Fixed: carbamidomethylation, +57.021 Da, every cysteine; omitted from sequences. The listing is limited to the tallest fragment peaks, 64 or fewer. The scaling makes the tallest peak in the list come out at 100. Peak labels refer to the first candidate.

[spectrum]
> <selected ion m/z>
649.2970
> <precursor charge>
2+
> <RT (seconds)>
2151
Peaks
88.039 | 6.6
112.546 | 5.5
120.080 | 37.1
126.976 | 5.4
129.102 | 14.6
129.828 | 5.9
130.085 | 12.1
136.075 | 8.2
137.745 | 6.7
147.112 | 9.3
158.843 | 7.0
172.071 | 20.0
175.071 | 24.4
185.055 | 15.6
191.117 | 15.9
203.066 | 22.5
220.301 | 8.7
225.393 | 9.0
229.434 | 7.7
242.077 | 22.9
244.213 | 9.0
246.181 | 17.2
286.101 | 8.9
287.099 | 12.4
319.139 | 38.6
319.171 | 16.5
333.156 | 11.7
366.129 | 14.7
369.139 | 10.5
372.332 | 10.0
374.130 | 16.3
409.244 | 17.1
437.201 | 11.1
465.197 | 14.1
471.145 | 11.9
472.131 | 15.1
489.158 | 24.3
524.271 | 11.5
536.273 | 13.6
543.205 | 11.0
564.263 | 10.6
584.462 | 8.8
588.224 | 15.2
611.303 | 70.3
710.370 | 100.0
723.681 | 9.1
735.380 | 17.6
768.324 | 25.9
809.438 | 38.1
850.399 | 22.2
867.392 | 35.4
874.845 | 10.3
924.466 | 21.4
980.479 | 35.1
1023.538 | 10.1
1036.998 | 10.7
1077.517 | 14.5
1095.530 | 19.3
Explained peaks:
88.039 D immonium
129.102 y(1)-H2O
130.085 y(1)-NH3
136.075 Y immonium
147.112 y(1)
175.071 a(2)
185.055 b(2)-H2O
203.066 b(2)
287.099 int(DNG)
471.145 b(5)-H2O
472.131 b(5)-NH3
489.158 b(5)
588.224 b(6)
710.370 y(6)
809.438 y(7)
1077.517 y(10)-H2O
1095.530 y(10)
Putative IDs: {"SDDNGVLYTEGK": "weak"}
Neutral mass: 1296.579 Da

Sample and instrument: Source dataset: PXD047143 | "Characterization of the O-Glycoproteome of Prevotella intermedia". Sample source (organism): Prevotella intermedia ATCC 25611 = DSM 20706. Experimental condition: strain: ATCC 25611. Protease used: trypsin. Acquired on Orbitrap Fusion Lumos.